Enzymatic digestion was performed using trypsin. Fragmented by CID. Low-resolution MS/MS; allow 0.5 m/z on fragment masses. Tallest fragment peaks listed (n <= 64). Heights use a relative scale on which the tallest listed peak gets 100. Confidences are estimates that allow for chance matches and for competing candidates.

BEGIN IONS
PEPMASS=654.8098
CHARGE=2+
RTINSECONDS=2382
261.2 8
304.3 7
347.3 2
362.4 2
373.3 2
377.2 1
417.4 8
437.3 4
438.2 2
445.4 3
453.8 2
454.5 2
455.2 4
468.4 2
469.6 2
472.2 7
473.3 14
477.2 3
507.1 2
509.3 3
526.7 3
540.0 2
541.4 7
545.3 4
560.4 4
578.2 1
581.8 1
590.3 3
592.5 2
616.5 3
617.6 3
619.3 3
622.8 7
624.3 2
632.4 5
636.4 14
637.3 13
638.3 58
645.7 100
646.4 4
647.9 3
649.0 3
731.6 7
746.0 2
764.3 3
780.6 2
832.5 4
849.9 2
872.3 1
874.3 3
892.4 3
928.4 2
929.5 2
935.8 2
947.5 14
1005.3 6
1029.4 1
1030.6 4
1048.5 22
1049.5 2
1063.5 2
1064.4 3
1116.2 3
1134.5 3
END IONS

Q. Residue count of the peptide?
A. Peptide length = 11 residues.

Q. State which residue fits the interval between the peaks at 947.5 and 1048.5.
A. Taking the difference yields 101.0, in agreement with threonine (T), residue mass 101.0.

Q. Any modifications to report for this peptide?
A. Yes, the peptide has oxidation on M1.

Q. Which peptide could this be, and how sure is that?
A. M(ox)LTDTDAQLER
P(correct): 99%

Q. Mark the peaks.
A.
y2 304.3
y3 417.4
y4 545.3
y5 616.5
y7 832.5
y8 947.5
y9 1048.5
b2 261.2
b4 477.2
b7 764.3
b8 892.4
b10 1134.5
y9-18 1030.6
b5-18 560.4
b8-18 874.3
p-18^2 645.7
y9 iso1 1049.5

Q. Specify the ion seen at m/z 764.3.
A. The m/z 764.3 peak is b7, meaning the first 7 residues (MLTDTDA), charge 1+.

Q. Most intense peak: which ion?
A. The peak at m/z 645.7 is p-18^2: the whole peptide after loss of water.

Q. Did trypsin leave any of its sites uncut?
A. There are none.

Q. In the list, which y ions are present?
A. y2, y3, y4, y5, y7, y8 and y9.